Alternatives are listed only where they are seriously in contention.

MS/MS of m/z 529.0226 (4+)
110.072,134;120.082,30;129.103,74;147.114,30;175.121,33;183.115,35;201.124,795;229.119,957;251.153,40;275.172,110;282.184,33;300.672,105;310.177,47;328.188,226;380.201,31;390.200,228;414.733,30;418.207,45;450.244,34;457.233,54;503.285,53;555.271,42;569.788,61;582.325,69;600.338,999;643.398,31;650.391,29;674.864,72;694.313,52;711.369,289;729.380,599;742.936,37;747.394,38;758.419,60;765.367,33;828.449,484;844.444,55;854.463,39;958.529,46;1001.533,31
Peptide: HLEEQGAPLHFSIVHDAGR (prob. 0.90)
Modified residues: none
Explained intensity: 11%
Backbone bonds with an ion: 9 of 18
Protein match: Flagellin FlaG, putative (DVU_1442, Q72C42)
Protein's organism: Nitratidesulfovibrio vulgaris
Order not shown by the fragments: H1-L2, E3-G6, P8-L9, S12-V14, D16-G18
Annotation: y1 at 175.121, y4 at 418.207, y5 at 555.271, y8 at 854.463, y9 at 1001.533, y10++ at 569.788, y10+++ at 380.201, y12++ at 674.864, y12+++ at 450.244, b2 at 251.153, b6 at 694.313, b7 at 765.367, immonium H at 110.072, immonium F at 120.082

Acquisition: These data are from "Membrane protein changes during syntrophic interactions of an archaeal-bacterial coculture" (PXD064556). The study covers Nitratidesulfovibrio vulgaris str. Hildenborough and Methanococcus maripaludis S2. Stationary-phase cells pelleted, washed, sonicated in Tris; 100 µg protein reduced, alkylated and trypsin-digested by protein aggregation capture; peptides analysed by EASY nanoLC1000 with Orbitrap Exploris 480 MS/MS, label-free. Experimental condition: material: whole cells; medium: CCMA medium, anaerobic, 37 °C; time: stationary phase. Enzyme: trypsin. Fragmentation by HCD; spectra measured on Orbitrap Exploris 480.